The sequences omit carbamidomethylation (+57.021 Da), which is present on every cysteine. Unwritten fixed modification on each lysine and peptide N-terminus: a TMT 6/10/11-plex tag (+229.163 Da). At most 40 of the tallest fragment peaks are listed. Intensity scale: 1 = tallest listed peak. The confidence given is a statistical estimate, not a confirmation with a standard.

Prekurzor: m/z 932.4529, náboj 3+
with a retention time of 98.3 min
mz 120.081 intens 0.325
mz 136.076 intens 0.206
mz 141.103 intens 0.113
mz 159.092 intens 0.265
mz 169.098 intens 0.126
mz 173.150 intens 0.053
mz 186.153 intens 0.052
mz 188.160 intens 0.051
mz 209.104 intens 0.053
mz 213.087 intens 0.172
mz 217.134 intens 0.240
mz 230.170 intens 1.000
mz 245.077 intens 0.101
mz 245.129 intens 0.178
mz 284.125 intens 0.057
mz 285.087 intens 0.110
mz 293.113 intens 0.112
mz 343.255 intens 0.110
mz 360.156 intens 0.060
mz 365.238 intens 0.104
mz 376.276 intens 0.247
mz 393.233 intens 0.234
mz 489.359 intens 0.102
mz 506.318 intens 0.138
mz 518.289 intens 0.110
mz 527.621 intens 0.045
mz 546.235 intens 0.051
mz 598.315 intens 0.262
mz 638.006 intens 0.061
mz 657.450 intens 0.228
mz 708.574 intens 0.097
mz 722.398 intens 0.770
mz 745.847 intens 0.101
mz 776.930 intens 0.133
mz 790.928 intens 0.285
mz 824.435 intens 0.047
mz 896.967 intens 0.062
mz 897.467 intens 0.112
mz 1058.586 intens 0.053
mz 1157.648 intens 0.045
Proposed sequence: YISGSSFKDHPDFPFWDEY
Confidence: 0.90
Modifications: only the fixed ones; Elemental formula: C128[13C]8H181N25[15N]2O37; Theoretical neutral mass: 2794.3321 Da; Share of listed intensity explained: 57%; Protein: Estradiol 17 beta-dehydrogenase 5 (Akr1c6, P70694); Organism: Mus musculus; Neutral mass: 2794.337 Da
Marked peaks: tag ion = 230.17; b9++ = 722.40; Imm-F = 120.08; b10++ = 790.93; Imm-W = 159.09; b1 = 393.23; Imm-Y = 136.08; b2 = 506.32; y2-H2O = 293.11; b12++ iso1 = 897.47; a1 = 365.24; b12++ = 896.97; int. PDF = 360.16; int. PFWD = 546.24; b6 = 824.44

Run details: Sample organism: Mus musculus. Liver lysed in urea/CHAPS buffer, desalted, TMT-10-plex labelled; nano-UPLC (C18, 150 min gradient) on Q Exactive HF; search against mouse UniProt in ProteomeDiscoverer 2.2. Sample details: material: liver. The peptides come from proteins digested with trypsin. MS/MS acquired on Q Exactive HF.